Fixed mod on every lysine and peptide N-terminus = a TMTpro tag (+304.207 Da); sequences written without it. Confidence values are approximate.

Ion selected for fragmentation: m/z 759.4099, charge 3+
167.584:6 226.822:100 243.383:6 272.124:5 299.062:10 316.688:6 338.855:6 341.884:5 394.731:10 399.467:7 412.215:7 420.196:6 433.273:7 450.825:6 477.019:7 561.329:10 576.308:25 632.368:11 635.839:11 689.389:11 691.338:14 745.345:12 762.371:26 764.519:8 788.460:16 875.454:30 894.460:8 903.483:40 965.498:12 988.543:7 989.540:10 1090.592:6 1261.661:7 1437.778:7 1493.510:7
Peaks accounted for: b6 (903.48), y9 (875.45), y8 (762.37), y6 (576.31), b5 (788.46), y7 (691.34), y8-NH3 (745.35), b3 (632.37), b4 (689.39), b2 (561.33), y10 (988.54), b1 (433.27), GVD internal (272.12)
Sequence: QQAGVDIGNTIIADGSGLSR
Confidence: high, 99%
Close rivals: none close
Intensity explained: 45%
Cleavages seen: 11 of 19
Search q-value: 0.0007
Order not fixed by the main ion series: I7-T10, G15-R20

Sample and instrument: Cleavage enzyme: trypsin. The data come from Orbitrap Fusion Lumos.